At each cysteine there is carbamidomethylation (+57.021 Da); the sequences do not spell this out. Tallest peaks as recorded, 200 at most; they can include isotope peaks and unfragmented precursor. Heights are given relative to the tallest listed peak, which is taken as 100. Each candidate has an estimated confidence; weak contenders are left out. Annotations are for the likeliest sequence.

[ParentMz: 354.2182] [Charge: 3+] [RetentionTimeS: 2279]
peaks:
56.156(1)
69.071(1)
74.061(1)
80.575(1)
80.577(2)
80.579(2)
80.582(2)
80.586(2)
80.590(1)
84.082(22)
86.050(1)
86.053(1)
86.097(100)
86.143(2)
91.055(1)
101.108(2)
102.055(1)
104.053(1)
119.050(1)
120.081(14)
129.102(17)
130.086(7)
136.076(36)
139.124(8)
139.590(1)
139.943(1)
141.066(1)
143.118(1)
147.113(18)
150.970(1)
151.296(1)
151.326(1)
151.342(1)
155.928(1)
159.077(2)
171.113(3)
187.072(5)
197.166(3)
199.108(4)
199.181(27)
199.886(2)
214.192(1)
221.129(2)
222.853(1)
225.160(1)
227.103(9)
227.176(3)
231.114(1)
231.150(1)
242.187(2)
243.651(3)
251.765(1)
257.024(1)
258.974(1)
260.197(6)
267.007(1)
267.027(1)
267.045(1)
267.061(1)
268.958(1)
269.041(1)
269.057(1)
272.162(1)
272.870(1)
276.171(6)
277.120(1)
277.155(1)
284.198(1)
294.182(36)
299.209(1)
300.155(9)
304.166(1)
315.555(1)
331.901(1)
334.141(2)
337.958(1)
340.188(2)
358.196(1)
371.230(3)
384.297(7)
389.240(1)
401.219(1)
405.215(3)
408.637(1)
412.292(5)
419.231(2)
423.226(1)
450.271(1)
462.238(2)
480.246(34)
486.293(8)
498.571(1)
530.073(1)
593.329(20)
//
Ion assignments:
y1 +K	147.113
y1++	74.061
y2 +L	260.197
y3 +E	389.240
y4 +P	486.293
y4++	243.651
b2 +KI	242.187
b3 +G	299.209
b4 +I	412.292
y1-H2O	129.102
y1-NH3	130.086
y3-H2O	371.230
b2-NH3	225.160
a1	101.108
a2	214.192
a4	384.297
int IG-CO	143.118
int IG	171.113
int PE-CO	199.108
int PE	227.103
int IY	277.155
int IGI	284.198
int PEL	340.188
immonium K-NH3	84.082
immonium L/I	86.097
immonium E	102.055
immonium Y	136.076
Candidates:
* KIGIYPELK (prob. 99%)
Modifications: none; Calculated mass: 1059.6328 Da; Precursor error: -0.1 ppm; From protein: glycerophosphodiester phosphodiesterase (glpQ, A0A0B7GSJ1)

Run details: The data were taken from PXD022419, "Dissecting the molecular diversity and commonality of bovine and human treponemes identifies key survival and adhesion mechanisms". Recorded for this sample: organism: Treponema phagedenis; material: cell pellet. The digest was prepared with trypsin. Spectra were acquired on Q Exactive.